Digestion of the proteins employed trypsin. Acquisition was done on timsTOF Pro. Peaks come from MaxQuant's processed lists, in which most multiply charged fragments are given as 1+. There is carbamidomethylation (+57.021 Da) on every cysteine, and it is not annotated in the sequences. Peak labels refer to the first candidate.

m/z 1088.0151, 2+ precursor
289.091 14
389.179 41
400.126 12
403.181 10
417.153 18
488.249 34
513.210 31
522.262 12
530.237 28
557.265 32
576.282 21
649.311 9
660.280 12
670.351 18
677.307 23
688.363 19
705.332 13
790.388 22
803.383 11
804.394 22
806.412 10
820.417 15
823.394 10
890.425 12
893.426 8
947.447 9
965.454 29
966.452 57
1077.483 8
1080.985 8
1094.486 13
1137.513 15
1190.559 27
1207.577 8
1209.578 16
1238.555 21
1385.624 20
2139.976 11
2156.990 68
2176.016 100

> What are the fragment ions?
b4-NH3 513.210
b4 530.237
b5 677.307
b6 790.388
y11 1238.555
y12 1385.624
b3 417.153
y10 1137.513
b2 289.091
b5-NH3 660.280
y4 522.262
b3-NH3 400.126
y14^2 823.394
y7 806.412
a5 649.311

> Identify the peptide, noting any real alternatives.
QCQIFLFTGCNGNLNNFK (99%)

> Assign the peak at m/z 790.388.
The annotation at m/z 790.388 is b6, which stands for the first 6 residues (QCQIFL), charge 1+.

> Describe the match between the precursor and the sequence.
The m/z calculates to 1088.0091, so the error is +5.5 ppm.

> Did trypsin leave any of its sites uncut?
None present.

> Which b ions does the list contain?
b2, b3, b4, b5 and b6.